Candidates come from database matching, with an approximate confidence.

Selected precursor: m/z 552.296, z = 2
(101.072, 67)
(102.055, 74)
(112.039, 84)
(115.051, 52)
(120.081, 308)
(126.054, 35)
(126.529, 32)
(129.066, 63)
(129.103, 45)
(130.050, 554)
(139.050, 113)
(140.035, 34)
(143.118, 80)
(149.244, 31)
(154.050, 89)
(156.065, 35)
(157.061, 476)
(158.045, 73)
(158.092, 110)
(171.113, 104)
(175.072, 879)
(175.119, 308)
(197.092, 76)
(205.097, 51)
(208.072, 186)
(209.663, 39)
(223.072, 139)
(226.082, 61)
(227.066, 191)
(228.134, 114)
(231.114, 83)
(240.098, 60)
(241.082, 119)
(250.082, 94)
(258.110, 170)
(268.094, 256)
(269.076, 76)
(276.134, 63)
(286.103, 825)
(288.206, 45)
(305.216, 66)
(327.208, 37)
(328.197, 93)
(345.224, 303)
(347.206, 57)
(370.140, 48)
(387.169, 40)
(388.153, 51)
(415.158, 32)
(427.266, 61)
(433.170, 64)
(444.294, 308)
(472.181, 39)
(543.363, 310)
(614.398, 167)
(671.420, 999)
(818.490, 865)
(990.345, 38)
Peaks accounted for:
175.12  y1 +R
288.21  y2 +L
345.22  y3 +G
444.29  y4 +V
543.36  y5 +V
614.40  y6 +A
671.42  y7 +G
818.49  y8 +F
158.05  b1 +(ac)-D
286.10  b2 +Q
433.17  b3 +F
158.09  y1-NH3
328.20  y3-NH3
427.27  y4-NH3
268.09  b2-H2O
269.08  b2-NH3
415.16  b3-H2O
472.18  b4-H2O
130.05  a1
258.11  a2
129.07  int(GA)
143.12  int(AV-CO)
171.11  int(AV)
205.10  int(FG)
228.13  int(GAV)
276.13  int(QF)
101.07  imm. Q
120.08  imm. F
Proposed sequence: (ac)-DQFGAVVGLR
Confidence: 80%
Runners-up: other (prob. 20%)
Measured neutral mass: 1102.577 Da

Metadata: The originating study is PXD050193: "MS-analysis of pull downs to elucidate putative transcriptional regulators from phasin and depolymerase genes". organism=Cupriavidus necator H16. Promoter pull-down assays with crude protein extracts of a Ralstonia eutropha (Cupriavidus necator) H16-derived PHA copolymer-producing strain were used to find putative transcriptional regulators of the phasin gene phaP1 and the depolymerase genes phaZ3 and phaZ5. Extracts came from the growth phase (24 h, basal PHA) and the PHA-accumulation phase (72 h) on canola oil. Conditions of this sample: strain: Re2058/pCB113 (derived from H16); material: promoter pull-down eluate from crude protein extract; medium: mineral salts medium with canola oil and urea; treatment: promoter DNA pull-down. Digestion was done with trypsin. The instrument used was Q Exactive HF. Multiply charged fragments may be listed at their singly charged m/z, since the data were charge-deconvoluted.